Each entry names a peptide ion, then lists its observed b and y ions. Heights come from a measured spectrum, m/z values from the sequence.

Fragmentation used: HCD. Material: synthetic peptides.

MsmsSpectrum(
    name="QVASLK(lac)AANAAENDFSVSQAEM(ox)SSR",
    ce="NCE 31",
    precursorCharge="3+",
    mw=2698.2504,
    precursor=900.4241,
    msms=[(175.119,999,"y1"),(228.134,261,"b2"),(262.151,416,"y2"),(299.171,252,"b3"),(349.183,147,"y3"),(385.724,14,"b7^2"),(386.203,569,"b4"),(421.243,54,"b8^2"),(456.198,267,"y8^2"),(478.264,43,"b9^2"),(496.218,254,"y4"),(499.287,84,"b5"),(505.732,108,"y9^2"),(513.783,341,"b10^2"),(549.301,111,"b11^2"),(613.822,75,"b12^2"),(622.782,215,"y11^2"),(625.261,132,"y5"),(680.296,30,"y12^2"),(696.298,307,"y6"),(699.404,358,"b6"),(728.357,269,"b14^2"),(770.441,117,"b7"),(801.839,94,"y14^2"),(824.357,269,"y7"),(841.478,38,"b8"),(911.389,687,"y8"),(938.458,291,"b18^2"),(955.521,55,"b9"),(1002.487,110,"b19^2"),(1010.457,239,"y9"),(1026.558,100,"b10"),(1038.006,199,"b20^2"),(1097.489,480,"y10"),(1097.595,25,"b11"),(1176.045,21,"b22^2"),(1219.561,169,"b23^2"),(1226.638,122,"b12"),(1340.680,26,"b13"),(1359.584,36,"y12"),(1473.627,65,"y13"),(1673.707,21,"y15")]
)

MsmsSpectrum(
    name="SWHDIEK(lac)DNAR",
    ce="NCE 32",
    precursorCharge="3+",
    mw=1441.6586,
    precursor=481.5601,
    msms=[(175.119,444,"y1"),(238.117,53,"y4^2"),(246.156,133,"y2"),(263.606,63,"b4^2"),(274.119,44,"b2"),(338.175,128,"y5^2"),(360.199,357,"y3"),(384.669,54,"b6^2"),(411.178,186,"b3"),(459.238,77,"y7^2"),(475.226,999,"y4"),(526.204,490,"b4"),(585.281,20,"y9^2"),(599.262,692,"b9^2"),(639.289,186,"b5"),(675.342,580,"y5"),(678.321,162,"y10^2"),(768.331,224,"b6"),(804.385,133,"y6"),(917.469,71,"y7"),(1032.496,19,"y8")]
)

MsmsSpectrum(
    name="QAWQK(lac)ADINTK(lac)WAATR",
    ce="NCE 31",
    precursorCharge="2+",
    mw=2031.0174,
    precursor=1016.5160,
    msms=[(175.119,248,"y1"),(200.103,375,"b2"),(276.167,308,"y2"),(347.204,564,"y3"),(386.182,847,"b3"),(418.241,555,"y4"),(510.267,9,"y8^2"),(514.241,351,"b4"),(604.320,579,"y5"),(714.357,137,"b5"),(714.859,17,"b11^2"),(759.899,29,"y12^2"),(785.394,146,"b6"),(804.436,362,"y6"),(823.928,84,"y13^2"),(900.421,40,"b7"),(905.484,453,"y7"),(916.968,30,"y14^2"),(952.487,41,"y15^2"),(1013.505,62,"b8"),(1019.527,812,"y8"),(1127.548,15,"b9"),(1132.611,284,"y9"),(1247.638,782,"y10"),(1318.675,999,"y11"),(1518.791,611,"y12"),(1646.850,87,"y13"),(1832.929,30,"y14"),(1903.966,17,"y15")]
)

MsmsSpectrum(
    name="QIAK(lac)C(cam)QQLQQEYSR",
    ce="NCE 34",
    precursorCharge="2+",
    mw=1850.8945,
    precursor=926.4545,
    msms=[(175.119,895,"y1"),(242.150,472,"b2"),(262.151,448,"y2"),(313.187,808,"b3"),(425.214,684,"y3"),(513.303,155,"b4"),(554.257,536,"y4"),(682.315,667,"y5"),(714.351,47,"b11^2"),(810.374,897,"y6"),(923.458,999,"y7"),(1051.517,691,"y8"),(1179.575,767,"y9")]
)

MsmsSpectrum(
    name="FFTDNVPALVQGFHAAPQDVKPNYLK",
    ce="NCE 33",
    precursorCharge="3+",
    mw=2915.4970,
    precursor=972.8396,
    msms=[(147.113,81,"y1"),(260.197,59,"y2"),(295.144,322,"b2"),(423.260,73,"y3"),(511.219,110,"b4"),(625.262,103,"b5"),(634.356,885,"y5"),(724.330,219,"b6"),(762.451,152,"y6"),(861.519,244,"y7"),(906.957,111,"b17^2"),(906.973,111,"y16^2"),(956.507,101,"y17^2"),(976.546,74,"y8"),(1097.094,999,"y20^2"),(1201.658,516,"y10"),(1272.695,277,"y11"),(1343.732,157,"y12"),(1480.791,199,"y13")]
)

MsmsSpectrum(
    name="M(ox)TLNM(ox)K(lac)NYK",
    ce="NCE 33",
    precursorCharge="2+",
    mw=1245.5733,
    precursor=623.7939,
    msms=[(147.113,300,"y1"),(249.090,720,"b2"),(310.176,316,"y2"),(362.174,216,"b3"),(386.189,13,"y5^2"),(412.188,11,"b6^2"),(424.219,366,"y3"),(443.210,65,"y6^2"),(476.217,53,"b4"),(499.752,70,"y7^2"),(550.276,15,"y8^2"),(623.253,22,"b5"),(624.335,442,"y4"),(771.371,384,"y5"),(823.369,10,"b6"),(885.413,999,"y6"),(937.412,18,"b7"),(998.498,606,"y7"),(1099.545,167,"y8")]
)

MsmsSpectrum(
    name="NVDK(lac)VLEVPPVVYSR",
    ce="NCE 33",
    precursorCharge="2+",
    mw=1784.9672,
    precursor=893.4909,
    msms=[(175.119,35,"y1"),(214.119,123,"b2"),(262.151,22,"y2"),(329.146,60,"b3"),(409.232,9,"y7^2"),(425.214,61,"y3"),(523.287,3,"y9^2"),(524.283,45,"y4"),(529.262,207,"b4"),(582.319,7,"b10^2"),(623.351,4,"y5"),(628.330,111,"b5"),(720.404,41,"y6"),(741.414,38,"b6"),(817.457,999,"y7"),(870.457,42,"b7"),(916.525,293,"y8"),(969.525,22,"b8"),(1045.568,331,"y9"),(1158.652,632,"y10"),(1257.720,231,"y11"),(1457.836,30,"y12"),(1572.863,40,"y13")]
)

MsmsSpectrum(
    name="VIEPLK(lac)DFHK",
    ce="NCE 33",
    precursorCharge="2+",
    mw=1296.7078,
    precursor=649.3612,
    msms=[(147.113,310,"y1"),(213.160,814,"b2"),(284.172,117,"y2"),(342.202,81,"b3"),(373.695,47,"y5^2"),(430.237,68,"y6^2"),(431.240,81,"y3"),(478.764,338,"y7^2"),(546.267,193,"y4"),(746.383,567,"y5"),(859.467,163,"y6"),(956.520,999,"y7"),(1085.563,761,"y8")]
)

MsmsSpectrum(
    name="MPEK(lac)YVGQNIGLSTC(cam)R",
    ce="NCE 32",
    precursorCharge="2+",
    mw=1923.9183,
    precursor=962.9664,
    msms=[(175.119,999,"y1"),(229.101,13,"b2"),(358.143,295,"b3"),(524.764,26,"y9^2"),(558.259,143,"b4"),(693.335,18,"y6"),(701.855,18,"b12^2"),(721.323,119,"b5"),(745.371,125,"b13^2"),(784.398,17,"y13^2"),(806.419,17,"y7"),(820.391,37,"b6"),(1005.471,33,"b8"),(1105.542,78,"y10")]
)